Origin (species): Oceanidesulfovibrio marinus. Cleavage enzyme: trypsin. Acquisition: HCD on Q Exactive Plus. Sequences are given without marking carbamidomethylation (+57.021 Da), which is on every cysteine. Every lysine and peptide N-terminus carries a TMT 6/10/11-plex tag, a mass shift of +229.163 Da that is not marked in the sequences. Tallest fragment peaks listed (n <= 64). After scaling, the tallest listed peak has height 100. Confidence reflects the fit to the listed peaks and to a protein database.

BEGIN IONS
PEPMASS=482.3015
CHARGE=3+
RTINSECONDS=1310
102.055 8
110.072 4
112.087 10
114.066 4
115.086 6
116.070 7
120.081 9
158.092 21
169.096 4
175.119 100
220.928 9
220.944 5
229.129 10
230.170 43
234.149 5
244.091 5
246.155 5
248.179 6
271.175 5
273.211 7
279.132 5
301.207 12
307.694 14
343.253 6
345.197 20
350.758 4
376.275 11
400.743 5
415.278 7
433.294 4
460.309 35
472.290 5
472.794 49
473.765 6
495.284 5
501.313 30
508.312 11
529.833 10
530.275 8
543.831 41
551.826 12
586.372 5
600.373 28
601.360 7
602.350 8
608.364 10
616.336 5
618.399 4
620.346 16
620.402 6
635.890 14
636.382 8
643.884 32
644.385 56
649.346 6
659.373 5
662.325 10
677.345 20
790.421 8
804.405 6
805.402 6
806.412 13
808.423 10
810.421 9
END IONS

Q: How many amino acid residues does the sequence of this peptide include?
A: Length: 9 residues.

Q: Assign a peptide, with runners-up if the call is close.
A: IKEDAALAR
Confidence in the match: 0.99

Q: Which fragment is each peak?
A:
- 102.06: imm. E
- 112.09: imm. R-17
- 158.09: y1-17
- 175.12: y1
- 229.13: y2-17
- 230.17: tag ion
- 246.16: y2
- 343.25: b1
- 350.76: b2(2+)
- 415.28: b3(2+)
- 472.79: b4(2+)
- 501.31: y5
- 508.31: b5(2+)
- 543.83: b6(2+)
- 551.83: y8(2+)
- 600.37: b7(2+)
- 616.34: y6
- 635.89: b8(2+)

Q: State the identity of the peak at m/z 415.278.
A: m/z 415.278 is identified as b3(2+), representing the first 3 residues (IKE), charge 2+.